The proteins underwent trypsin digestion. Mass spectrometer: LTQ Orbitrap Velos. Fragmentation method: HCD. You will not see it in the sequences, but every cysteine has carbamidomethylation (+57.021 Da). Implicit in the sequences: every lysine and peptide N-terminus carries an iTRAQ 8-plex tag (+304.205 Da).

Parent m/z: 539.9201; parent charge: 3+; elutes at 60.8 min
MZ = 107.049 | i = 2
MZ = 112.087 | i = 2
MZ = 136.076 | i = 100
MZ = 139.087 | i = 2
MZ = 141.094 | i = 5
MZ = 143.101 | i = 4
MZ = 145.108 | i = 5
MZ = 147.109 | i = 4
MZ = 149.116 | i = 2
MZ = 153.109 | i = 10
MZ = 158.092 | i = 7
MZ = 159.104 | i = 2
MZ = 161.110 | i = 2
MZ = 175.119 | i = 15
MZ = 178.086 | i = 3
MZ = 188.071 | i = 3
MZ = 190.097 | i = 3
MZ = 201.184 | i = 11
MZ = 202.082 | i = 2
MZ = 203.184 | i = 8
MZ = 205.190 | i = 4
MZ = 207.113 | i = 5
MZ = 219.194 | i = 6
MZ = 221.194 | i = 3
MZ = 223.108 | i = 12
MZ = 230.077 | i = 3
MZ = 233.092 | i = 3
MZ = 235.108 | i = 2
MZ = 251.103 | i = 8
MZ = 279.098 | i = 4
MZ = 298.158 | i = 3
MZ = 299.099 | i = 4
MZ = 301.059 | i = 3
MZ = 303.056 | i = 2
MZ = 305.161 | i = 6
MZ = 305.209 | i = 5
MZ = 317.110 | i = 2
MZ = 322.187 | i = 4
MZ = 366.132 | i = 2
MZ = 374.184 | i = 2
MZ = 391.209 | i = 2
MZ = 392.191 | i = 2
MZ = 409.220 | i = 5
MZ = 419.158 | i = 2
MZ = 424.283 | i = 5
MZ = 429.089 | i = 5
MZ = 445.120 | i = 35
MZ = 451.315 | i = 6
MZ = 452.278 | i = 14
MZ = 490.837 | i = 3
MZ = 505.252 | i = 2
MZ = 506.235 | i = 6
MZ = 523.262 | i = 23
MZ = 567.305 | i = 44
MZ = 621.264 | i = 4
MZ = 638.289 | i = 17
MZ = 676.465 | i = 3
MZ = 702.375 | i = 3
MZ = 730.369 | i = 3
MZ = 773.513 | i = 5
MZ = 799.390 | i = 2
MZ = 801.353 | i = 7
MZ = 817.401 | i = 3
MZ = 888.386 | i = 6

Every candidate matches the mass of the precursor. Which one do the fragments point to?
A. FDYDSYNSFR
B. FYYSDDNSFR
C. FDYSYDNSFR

C, sequence FDYSYDNSFR.

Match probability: 0.99
Labelled peaks: 136.076 -> imm. Y; 567.305 -> b2; 523.262 -> y4; 638.289 -> y5; 175.119 -> y1; 452.278 -> b1; 223.108 -> internal-YS-28; 251.103 -> internal-YS; 801.353 -> y6; 158.092 -> y1-17; 888.386 -> y7; 506.235 -> y4-17; 305.161 -> y2-17; 207.113 -> internal-SF-28; 409.220 -> y3; 424.283 -> a1; 305.209 -> tag ion; 299.099 -> internal-DNS-18; 322.187 -> y2; 279.098 -> internal-DY; 621.264 -> y5-17; 702.375 -> a3; 730.369 -> b3; 233.092 -> internal-YS-18; 230.077 -> internal-DN; 817.401 -> b4; 799.390 -> b4-18; 392.191 -> y3-17; 317.110 -> internal-DNS; 202.082 -> internal-NS; 505.252 -> y4-18; 112.087 -> imm. R-17; 391.209 -> y3-18; 366.132 -> internal-DYS; 235.108 -> internal-SF